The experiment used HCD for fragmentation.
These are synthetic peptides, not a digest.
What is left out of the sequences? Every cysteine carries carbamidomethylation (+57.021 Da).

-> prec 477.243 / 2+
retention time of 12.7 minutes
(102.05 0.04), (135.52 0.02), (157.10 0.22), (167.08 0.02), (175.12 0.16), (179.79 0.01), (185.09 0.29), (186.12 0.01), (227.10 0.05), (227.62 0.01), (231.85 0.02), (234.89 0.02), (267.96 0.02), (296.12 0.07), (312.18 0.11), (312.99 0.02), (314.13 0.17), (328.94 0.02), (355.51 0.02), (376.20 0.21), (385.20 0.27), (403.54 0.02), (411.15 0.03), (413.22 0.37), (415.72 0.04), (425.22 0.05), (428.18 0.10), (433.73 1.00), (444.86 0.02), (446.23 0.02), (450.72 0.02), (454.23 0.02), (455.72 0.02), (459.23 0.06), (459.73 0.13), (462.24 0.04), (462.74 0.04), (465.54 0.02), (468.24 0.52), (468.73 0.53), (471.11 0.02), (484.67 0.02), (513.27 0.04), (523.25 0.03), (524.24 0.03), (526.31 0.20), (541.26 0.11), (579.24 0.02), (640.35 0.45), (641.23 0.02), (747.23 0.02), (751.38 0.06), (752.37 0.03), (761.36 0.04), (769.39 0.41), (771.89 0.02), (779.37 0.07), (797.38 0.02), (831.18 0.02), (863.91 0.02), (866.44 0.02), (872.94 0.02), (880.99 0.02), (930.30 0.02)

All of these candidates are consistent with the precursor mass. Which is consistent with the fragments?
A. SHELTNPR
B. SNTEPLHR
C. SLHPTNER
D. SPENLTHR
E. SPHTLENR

Choice D, SPENLTHR. b and y ions matched to peaks: 4 for A, 5 for B, 4 for C, 14 for D and 7 for E.

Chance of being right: 0.99
Identified fragments: 102.05 = imm E; 157.10 = a2; 167.08 = b2-H2O; 175.12 = y1; 185.09 = b2; 227.10 = internal PE; 296.12 = b3-H2O; 312.18 = y2; 314.13 = b3; 376.20 = y6-H2O 2+; 385.20 = y6 2+; 411.15 = b4-NH3; 413.22 = y3; 425.22 = y7-NH3 2+; 428.18 = b4; 433.73 = y7 2+; 454.23 = internal PENL; 468.24 = p-H2O 2+; 468.73 = p-NH3 2+; 513.27 = a5; 523.25 = b5-H2O; 524.24 = b5-NH3; 526.31 = y4; 541.26 = b5; 640.35 = y5; 751.38 = y6-H2O; 752.37 = y6-NH3; 761.36 = b7-H2O; 769.39 = y6; 779.37 = b7; 866.44 = y7